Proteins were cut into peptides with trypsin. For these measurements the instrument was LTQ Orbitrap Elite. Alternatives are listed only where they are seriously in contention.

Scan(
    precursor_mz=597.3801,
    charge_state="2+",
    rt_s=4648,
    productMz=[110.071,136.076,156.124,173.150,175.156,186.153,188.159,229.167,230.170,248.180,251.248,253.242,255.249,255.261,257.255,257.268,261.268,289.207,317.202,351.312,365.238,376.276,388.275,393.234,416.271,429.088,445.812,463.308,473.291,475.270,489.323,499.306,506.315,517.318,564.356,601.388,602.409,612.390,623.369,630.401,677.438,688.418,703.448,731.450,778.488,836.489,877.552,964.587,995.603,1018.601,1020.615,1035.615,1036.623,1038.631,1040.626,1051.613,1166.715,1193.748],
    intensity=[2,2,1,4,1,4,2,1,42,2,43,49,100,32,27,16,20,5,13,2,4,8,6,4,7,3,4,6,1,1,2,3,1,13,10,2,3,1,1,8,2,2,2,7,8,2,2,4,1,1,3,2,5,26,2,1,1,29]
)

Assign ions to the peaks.
y1	376.276
y2	463.308
y3	564.356
y4	677.438
y5	778.488
y6	877.552
b1	317.202
b2	416.271
b3	517.318
b4	630.401
b5	731.450
b3-H2O	499.306
b4-H2O	612.390
a1	289.207
a2	388.275
a3	489.323
a4	602.409
parent	1193.748
cleaved tag	230.170

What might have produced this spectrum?
- [TMT6plex]-SVTLTSK[TMT6plex] [very strong]

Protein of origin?
Deoxyribonuclease-2-alpha (A0A3Q2EH83), residues 230 to 236.